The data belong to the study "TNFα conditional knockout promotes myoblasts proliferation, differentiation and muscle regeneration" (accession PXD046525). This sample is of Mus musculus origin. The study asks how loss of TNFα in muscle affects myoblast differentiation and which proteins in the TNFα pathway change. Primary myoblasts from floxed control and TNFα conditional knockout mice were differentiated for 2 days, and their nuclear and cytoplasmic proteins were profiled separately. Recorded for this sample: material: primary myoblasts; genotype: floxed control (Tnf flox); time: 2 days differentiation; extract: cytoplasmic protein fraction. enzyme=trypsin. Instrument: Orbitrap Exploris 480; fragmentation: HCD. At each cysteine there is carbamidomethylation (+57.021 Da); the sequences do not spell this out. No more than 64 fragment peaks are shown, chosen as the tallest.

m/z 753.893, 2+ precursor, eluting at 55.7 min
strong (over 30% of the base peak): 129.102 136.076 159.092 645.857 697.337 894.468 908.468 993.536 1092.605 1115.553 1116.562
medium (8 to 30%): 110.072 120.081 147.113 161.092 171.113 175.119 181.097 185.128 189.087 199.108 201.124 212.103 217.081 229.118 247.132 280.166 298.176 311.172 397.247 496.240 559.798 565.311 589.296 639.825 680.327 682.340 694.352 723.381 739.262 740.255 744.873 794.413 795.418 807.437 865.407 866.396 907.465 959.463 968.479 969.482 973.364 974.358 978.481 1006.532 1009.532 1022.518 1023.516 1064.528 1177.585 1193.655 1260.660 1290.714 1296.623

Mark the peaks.
y1 = 175.119 | y5 = 565.311 | y6 = 694.352 | y7 = 807.437 | y8 = 894.468 | y9 = 993.536 | y10 = 1092.605 | y11 = 1193.655 | y12 = 1290.714 | y12^2 = 645.857 | b2 = 217.081 | b5-18 = 496.240 | b7-18 = 682.340 | b8-18 = 795.418 | a2 = 189.087 | int(PTV-18) = 280.166 | int(PTV) = 298.176 | int(PTVV) = 397.247 | immonium Y = 136.076

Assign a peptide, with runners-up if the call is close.
SEPTVVSLEYGVAR [99%]